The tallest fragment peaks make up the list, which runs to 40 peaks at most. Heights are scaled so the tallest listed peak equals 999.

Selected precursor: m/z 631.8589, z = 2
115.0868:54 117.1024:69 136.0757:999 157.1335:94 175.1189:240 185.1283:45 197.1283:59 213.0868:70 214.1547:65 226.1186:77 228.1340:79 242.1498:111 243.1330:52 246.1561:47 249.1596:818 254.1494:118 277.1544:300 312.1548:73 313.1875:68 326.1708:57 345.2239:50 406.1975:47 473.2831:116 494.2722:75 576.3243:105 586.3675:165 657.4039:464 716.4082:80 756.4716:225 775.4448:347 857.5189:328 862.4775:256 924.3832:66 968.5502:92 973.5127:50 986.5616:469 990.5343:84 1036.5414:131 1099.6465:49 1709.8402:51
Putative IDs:
* YLETVAIQVAR (prob. 99%)
Matched intensity: 73%
Order not fixed by the main ion series: none
Peak annotations:
  136.0757 Y immonium
  249.1596 a_2+
  986.5616 y_9+
  657.4039 y_6+
  857.5189 y_8+
  277.1544 b_2+
  175.1189 y_1+
  756.4716 y_7+
  586.3675 y_5+
  473.2831 y_4+
  242.1498 int. IQ
  157.1335 int. AI-CO
  968.5502 y_9-H2O+
  228.1340 int. QV
  313.1875 int. AIQ
  214.1547 int. IQ-CO
  243.1330 int. LE
  345.2239 y_3+
  1099.6465 y_10+
  246.1561 y_2+
  406.1975 b_3+
  185.1283 int. AI

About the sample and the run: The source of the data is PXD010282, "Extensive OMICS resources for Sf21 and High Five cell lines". Organisms in this study: Spodoptera frugiperda and Trichoplusia ni. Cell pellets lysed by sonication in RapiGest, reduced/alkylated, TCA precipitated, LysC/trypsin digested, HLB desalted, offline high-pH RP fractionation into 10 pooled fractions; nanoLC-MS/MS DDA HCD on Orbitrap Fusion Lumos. Sample details: strain: Sf21; material: cells; extract: tryptic peptides, high pH reversed-phase prefractionated; method: MaxQuant Andromeda peak list, HCD FTMS. For digestion, trypsin was used. The software merged each recognised isotope cluster into one peak at charge 1.